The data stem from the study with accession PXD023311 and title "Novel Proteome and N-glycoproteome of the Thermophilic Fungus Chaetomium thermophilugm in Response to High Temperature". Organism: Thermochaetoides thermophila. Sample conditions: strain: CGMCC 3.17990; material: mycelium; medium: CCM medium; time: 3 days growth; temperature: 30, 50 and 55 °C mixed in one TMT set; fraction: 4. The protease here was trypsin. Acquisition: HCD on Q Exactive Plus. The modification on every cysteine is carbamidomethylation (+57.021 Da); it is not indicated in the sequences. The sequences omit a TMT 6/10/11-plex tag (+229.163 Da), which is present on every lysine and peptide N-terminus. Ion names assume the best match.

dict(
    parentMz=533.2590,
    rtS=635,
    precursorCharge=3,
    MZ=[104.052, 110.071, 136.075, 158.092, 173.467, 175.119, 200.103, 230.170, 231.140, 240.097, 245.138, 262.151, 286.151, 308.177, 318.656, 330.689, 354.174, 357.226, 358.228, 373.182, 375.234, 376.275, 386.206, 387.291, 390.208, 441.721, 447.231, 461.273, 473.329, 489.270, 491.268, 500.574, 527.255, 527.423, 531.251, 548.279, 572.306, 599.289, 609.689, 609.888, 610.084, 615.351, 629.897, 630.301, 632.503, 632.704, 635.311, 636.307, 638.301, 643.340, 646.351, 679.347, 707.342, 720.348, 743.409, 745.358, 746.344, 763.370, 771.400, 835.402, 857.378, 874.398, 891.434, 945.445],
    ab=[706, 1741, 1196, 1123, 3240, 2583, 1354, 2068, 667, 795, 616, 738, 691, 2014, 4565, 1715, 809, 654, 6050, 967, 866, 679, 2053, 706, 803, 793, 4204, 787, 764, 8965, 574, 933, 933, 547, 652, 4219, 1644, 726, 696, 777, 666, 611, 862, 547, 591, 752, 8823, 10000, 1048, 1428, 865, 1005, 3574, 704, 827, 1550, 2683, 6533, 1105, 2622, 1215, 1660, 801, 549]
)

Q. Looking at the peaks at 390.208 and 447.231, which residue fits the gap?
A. Measured gap 57.023 versus residue mass 57.021: a match to glycine (G).

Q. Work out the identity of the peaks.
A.
  104.05 M immonium
  158.09 y1-NH3
  175.12 y1
  200.10 int. AQ
  230.17 tag ion
  286.15 y3-NH3
  358.23 b1
  373.18 y4-NH3
  390.21 y4
  447.23 y5
  461.27 a2
  489.27 b2
  527.26 p-H2O 3+
  531.25 y6-NH3
  548.28 y6
  572.31 b3-CH4SO
  635.31 y7
  636.31 b3
  643.34 b4-CH4SO
  679.35 a4
  707.34 b4
  745.36 y8-H2O
  746.34 y8-NH3
  763.37 y8
  771.40 b5-CH4SO
  835.40 b5
  874.40 y9-NH3
  891.43 y9
  945.45 b6-H2O

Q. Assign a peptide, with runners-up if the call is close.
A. QMM[Oxidation]AQQSTGSGAR
Estimated probability: 0.99

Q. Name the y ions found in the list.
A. y1, y4, y5, y6, y7, y8 and y9.

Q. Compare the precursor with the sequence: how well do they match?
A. Calc. m/z 533.2590, error 0.0 ppm.